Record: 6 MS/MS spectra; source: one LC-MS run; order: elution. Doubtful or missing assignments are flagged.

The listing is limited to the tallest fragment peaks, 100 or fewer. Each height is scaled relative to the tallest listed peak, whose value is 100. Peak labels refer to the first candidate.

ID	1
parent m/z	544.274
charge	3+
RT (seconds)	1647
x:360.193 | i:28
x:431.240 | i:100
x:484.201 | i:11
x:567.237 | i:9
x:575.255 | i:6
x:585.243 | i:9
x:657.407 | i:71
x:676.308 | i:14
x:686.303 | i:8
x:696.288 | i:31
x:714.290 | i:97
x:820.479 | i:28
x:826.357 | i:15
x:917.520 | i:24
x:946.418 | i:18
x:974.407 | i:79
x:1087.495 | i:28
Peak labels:
* 360.193 = y3 +ANR
* 431.240 = y4 +A
* 657.407 = y6 +II
* 820.479 = y7 +Y
* 917.520 = y8 +P
* 484.201 = b4
* 585.243 = b5 +T
* 714.290 = b6 +E
* 974.407 = b8 +PY
* 1087.495 = b9 +I
* 567.237 = b5-H2O
* 696.288 = b6-H2O
* 946.418 = a8
Hits:
* THAC[Propionamide]TEPYIIAANR (fair)

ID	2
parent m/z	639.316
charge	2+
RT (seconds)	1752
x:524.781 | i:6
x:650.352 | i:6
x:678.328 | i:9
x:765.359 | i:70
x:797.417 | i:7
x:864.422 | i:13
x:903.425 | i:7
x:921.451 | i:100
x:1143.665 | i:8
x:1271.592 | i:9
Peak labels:
* 678.328 = y5
* 765.359 = y6 +S
* 864.422 = y7 +V
* 921.451 = y8 +G
* 903.425 = y8-H2O
Hits:
* ADGLGVSSC[Carbamidomethyl]IE[Methyl]R (speculative)
* ADGLGVSSC[Carbamidomethyl]IER[Methyl] (speculative)
The site of the modification is ambiguous.

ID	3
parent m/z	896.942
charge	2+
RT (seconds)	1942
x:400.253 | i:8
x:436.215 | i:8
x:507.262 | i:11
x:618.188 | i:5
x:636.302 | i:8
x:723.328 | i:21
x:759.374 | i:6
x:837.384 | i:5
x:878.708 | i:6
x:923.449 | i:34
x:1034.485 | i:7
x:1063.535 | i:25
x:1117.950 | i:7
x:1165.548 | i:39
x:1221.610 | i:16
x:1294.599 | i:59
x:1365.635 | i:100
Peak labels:
* 436.215 = y3 +W[Dioxidation]AK
* 507.262 = y4 +A
* 636.302 = y5 +E
* 723.328 = y6 +S
* 923.449 = y8 +SL
* 1165.548 = y10 +NQ
* 1294.599 = y11 +E
* 1365.635 = y12 +A
* 1034.485 = y9-NH3
* 759.374 = y14-H2O++
Hits:
* VSAGLAENQSLSEAW[Dioxidation]AK (good)
Modified residues: dioxidation on W15
Molecular formula: C76H121N21O29
Calculated mass: 1791.8639 Da
Cleavages seen: 8 of 16
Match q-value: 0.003

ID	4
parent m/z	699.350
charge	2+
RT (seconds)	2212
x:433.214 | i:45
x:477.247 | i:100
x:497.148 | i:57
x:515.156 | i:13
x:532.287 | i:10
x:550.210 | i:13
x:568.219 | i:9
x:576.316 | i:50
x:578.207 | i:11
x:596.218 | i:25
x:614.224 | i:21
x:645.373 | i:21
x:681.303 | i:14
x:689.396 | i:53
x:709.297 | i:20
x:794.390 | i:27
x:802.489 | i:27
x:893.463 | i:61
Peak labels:
* 477.247 = y5
* 576.316 = y6 +V
* 689.396 = y7 +L
* 802.489 = y8 +I
* 497.148 = b4
* 596.218 = b5 +V
* 709.297 = b6 +I
* 578.207 = b5-H2O
Hits:
* DIDEVILVGGSTR with an aluminium ion in place of three protons (+23.958 Da); the site is not settled (tentative)

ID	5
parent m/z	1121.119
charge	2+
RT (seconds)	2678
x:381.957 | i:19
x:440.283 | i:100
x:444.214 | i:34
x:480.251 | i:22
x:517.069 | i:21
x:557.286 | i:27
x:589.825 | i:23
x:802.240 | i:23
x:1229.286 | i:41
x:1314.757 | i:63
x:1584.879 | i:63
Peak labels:
* 440.283 = y4
* 1584.879 = y15
* 444.214 = b5
* 557.286 = b6 +I
Hits:
* ALDSGIVAQAALDVFTVEPPVK picked at isotope +1 (tentative)

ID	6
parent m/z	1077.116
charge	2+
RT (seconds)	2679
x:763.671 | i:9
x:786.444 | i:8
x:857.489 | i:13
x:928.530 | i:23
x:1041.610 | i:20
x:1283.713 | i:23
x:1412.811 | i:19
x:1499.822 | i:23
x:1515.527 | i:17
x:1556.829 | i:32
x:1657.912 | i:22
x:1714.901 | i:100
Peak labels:
* 786.444 = y7
* 857.489 = y8 +A
* 928.530 = y9 +A
* 1041.610 = y10 +I
* 1283.713 = y12 +LE
* 1499.822 = y14 +SE
* 1556.829 = y15 +G
* 1714.901 = y17 +GT
Hits:
* VILIGTGSELEIAAQAAEVLR (good)
Modified residues: none
Molecular formula: C95H165N25O31
Calculated mass: 2152.2103 Da
Cleavages seen: 8 of 20
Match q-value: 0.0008

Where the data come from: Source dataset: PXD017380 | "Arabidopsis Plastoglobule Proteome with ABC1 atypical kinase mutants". Sample origin: Arabidopsis thaliana. Recorded for this sample: strain: Col-0; time: 2.5 weeks growth; medium: soil, 16 hour photoperiod. Digestion enzyme: trypsin. Note that the instrument was Q Exactive.